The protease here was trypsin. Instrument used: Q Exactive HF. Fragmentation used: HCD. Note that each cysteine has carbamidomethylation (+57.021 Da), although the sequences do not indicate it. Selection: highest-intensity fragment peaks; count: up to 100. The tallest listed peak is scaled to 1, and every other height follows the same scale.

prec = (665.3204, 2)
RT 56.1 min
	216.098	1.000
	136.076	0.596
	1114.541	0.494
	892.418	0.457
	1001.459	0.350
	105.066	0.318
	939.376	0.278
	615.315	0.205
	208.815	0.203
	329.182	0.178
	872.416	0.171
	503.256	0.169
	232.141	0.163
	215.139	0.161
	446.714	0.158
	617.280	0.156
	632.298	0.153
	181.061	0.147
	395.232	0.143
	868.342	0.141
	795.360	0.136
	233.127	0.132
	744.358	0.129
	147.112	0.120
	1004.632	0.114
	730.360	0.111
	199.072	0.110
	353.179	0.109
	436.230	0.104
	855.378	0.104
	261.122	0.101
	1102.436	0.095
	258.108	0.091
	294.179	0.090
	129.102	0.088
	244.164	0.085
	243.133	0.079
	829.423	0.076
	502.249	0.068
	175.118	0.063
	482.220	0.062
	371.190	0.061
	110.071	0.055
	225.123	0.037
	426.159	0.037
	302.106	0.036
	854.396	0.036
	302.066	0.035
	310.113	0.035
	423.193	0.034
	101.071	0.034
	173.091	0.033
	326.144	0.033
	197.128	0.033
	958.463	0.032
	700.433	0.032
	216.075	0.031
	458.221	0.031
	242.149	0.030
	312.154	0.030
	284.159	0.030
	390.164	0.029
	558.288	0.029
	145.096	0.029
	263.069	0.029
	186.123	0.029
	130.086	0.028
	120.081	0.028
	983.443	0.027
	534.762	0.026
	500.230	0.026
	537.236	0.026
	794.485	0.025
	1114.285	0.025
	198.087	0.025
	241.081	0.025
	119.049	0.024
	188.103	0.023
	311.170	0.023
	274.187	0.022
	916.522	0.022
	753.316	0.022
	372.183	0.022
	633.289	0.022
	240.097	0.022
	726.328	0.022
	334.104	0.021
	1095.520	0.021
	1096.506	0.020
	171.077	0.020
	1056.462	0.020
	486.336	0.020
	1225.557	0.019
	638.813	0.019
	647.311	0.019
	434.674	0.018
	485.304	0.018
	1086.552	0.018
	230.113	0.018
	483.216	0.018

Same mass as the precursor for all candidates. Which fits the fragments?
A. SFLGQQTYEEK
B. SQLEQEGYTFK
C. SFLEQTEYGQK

SQLEQEGYTFK, candidate B. b and y ions that find a matching peak: 2 for A, 12 for B and 2 for C.

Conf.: secure, 99%
Interpreted peaks:
- 216.098: b2
- 136.076: imm Y
- 1114.541: y9
- 1001.459: y8
- 615.315: y5
- 329.182: b3
- 872.416: y7
- 215.139: int. LE-CO
- 395.232: y3
- 744.358: y6
- 147.112: y1
- 199.072: b2-NH3
- 855.378: y7-NH3
- 258.108: int. EQ
- 294.179: y2
- 129.102: y1-H2O
- 243.133: int. LE
- 371.190: int. QLE
- 225.123: int. LE-H2O
- 854.396: y7-H2O
- 101.071: imm Q
- 458.221: b4
- 242.149: int. QL
- 312.154: b3-NH3
- 558.288: y4
- 130.086: y1-NH3
- 120.081: imm F
- 983.443: y8-H2O
- 198.087: b2-H2O
- 188.103: a2
- 311.170: b3-H2O
- 240.097: int. EQ-H2O
- 1225.557: y10-NH3
- 230.113: int. EQ-CO